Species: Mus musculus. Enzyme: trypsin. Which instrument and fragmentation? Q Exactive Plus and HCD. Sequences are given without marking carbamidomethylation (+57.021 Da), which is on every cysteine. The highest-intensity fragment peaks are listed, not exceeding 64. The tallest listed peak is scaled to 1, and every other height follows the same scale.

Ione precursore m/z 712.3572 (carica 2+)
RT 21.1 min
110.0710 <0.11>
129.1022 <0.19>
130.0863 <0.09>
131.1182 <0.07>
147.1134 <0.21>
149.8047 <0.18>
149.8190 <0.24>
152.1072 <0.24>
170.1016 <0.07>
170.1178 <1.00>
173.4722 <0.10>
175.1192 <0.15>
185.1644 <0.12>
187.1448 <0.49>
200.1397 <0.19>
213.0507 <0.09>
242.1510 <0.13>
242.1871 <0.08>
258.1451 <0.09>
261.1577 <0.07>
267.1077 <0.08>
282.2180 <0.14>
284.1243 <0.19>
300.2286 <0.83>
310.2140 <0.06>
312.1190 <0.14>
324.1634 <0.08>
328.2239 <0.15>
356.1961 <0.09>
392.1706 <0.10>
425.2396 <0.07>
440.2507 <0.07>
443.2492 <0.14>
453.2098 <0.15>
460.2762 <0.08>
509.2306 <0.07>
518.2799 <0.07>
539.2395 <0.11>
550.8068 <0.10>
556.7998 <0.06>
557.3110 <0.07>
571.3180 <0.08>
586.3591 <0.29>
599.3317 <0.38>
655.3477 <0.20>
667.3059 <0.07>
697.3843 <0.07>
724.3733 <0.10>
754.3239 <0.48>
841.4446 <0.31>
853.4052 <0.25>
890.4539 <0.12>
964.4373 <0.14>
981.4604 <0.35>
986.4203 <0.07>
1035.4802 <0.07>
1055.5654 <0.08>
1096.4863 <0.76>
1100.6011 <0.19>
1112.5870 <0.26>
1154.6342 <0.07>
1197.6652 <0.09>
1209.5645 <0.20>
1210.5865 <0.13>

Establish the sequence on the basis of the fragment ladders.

Charge 2+ and m/z 712.3572 put the neutral mass of the precursor at 1422.700 Da.

The y series is read from the C-terminus and starts from water plus a proton (19.018):
y1 175.1192: +156.1014 = R
y3 392.1706: +217.0514 = a gap (could be C(+57.02) + G, in either order)
y4 539.2395: +147.0689 = F
y5 667.3059: +128.0664 = Q
y6 754.3239: +87.0180 = S
y7 853.4052: +99.0813 = V
y8 981.4604: +128.0552 = Q
y9 1096.4863: +115.0259 = D
y10 1209.5645: +113.0782 = L/I
Mass difference, last y ion to MH+: 214.14 = a gap (could be L/I + T, in either order)

b series, read from the N-terminus, starting from a proton (1.007):
b? 328.2239: +327.2166 = a gap, left open
b? 443.2492: +115.0253 = D
b? 571.3180: +128.0688 = Q

Partial sequence: [gap 214.14]LDQVSQF[gap 217.0514]R. Leu and Ile weigh the same, so both are written L.

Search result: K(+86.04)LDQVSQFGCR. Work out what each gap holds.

214.14 Da is K(+86.04), whose residues add up to 214.132.
217.0514 Da is GC(+57.02), whose residues add up to 217.052.
Total: 1422.693 Da calculated, 1422.700 Da from the precursor.

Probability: 0.90
Identified fragments:
  175.1192 y1
  187.1448 a1
  300.2286 a2
  310.2140 b2-H2O
  328.2239 b2
  392.1706 y3
  425.2396 b3-H2O
  443.2492 b3
  539.2395 y4
  571.3180 b4
  667.3059 y5
  754.3239 y6
  853.4052 y7
  964.4373 y8-NH3
  981.4604 y8
  1096.4863 y9
  1209.5645 y10